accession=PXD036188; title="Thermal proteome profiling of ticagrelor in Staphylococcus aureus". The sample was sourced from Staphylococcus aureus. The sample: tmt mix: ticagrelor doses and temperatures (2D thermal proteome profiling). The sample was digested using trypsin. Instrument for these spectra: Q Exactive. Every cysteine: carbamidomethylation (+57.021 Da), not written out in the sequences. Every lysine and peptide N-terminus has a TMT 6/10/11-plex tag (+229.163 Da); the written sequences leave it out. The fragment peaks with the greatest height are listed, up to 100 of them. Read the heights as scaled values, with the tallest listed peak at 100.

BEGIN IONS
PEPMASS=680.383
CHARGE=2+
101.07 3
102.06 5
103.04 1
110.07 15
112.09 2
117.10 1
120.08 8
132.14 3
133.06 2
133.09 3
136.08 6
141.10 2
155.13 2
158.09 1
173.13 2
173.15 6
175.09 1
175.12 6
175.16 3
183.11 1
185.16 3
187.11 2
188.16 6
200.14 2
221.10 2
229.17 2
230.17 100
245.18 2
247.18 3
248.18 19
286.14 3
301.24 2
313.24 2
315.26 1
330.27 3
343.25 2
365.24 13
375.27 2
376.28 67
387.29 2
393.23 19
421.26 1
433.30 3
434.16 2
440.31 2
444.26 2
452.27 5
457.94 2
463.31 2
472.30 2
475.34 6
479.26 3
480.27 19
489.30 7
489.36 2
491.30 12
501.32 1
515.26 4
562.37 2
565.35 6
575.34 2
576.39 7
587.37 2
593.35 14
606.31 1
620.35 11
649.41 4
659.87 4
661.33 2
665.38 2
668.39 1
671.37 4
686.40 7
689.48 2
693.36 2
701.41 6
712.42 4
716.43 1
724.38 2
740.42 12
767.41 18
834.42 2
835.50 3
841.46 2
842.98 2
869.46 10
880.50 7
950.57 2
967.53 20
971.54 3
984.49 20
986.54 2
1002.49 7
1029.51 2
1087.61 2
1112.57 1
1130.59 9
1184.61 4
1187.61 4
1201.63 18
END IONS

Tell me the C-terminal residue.
Lysine, K.

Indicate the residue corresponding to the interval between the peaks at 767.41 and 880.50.
Here the gap is 113.09, a match for leucine or isoleucine (L/I) with its residue mass of 113.08.

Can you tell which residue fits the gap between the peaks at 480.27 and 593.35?
Subtraction gives 113.08, which matches the residue mass of leucine or isoleucine (L/I) (113.08).

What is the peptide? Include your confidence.
YSLFEDK
Posterior probability: 99%
Could also be: none found

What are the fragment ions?
102.06 imm E | 120.08 imm F | 136.08 imm Y | 230.17 intact tag | 365.24 a1 | 376.28 y1 | 393.23 b1 | 452.27 a2 | 480.27 b2 | 491.30 y2 | 565.35 a3 | 575.34 b3-H2O | 593.35 b3 | 620.35 y3 | 671.37 p-H2O++ | 712.42 a4 | 740.42 b4 | 767.41 y4 | 841.46 a5 | 869.46 b5 | 880.50 y5 | 967.53 y6 | 984.49 b6